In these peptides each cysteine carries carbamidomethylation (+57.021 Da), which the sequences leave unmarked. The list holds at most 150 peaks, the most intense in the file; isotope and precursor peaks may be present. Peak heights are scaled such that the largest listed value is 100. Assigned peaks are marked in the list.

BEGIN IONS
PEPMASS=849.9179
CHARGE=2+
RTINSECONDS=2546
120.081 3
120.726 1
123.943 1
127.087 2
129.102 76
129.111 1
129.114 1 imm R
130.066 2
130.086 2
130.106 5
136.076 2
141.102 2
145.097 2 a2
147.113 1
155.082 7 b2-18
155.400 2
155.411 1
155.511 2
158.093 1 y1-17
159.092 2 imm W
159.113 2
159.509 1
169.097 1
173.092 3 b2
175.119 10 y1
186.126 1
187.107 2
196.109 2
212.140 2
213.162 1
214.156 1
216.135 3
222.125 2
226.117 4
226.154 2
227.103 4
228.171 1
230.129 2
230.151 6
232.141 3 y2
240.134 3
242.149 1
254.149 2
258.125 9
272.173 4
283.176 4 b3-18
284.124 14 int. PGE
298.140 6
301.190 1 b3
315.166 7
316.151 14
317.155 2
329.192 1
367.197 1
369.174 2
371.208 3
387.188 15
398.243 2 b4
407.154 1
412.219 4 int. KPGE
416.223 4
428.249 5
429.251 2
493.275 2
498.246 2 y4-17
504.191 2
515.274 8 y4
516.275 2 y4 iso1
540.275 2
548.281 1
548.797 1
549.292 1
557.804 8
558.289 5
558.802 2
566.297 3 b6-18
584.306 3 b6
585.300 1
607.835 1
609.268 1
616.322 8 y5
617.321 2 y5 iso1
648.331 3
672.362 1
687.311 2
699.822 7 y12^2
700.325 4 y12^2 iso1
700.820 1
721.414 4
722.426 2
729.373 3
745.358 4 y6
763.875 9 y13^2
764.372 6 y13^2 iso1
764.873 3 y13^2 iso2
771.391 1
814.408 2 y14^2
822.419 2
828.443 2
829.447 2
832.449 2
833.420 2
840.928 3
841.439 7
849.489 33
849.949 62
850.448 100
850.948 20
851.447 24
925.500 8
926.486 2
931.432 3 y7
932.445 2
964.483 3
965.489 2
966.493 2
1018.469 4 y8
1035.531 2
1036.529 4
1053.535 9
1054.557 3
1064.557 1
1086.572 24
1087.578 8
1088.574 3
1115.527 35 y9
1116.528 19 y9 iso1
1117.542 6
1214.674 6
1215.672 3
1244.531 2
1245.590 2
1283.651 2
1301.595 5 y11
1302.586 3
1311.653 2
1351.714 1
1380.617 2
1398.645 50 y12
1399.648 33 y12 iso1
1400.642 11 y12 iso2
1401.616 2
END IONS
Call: ATKPGEPSWETPWGR
Confidence: firm
Other candidates: nothing close
PTMs: none; Intensity explained: 30%; Bonds covered: 12 of 14; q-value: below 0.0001; From protein: Cysteine--tRNA ligase (cysS, A0ABY6I7I7); Location: 185-199

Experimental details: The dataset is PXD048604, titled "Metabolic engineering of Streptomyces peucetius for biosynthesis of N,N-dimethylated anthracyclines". Origin (species): Streptomyces peucetius subsp. caesius. Enzymatic digestion was performed using trypsin. MS/MS on Q Exactive HF, fragmentation by HCD.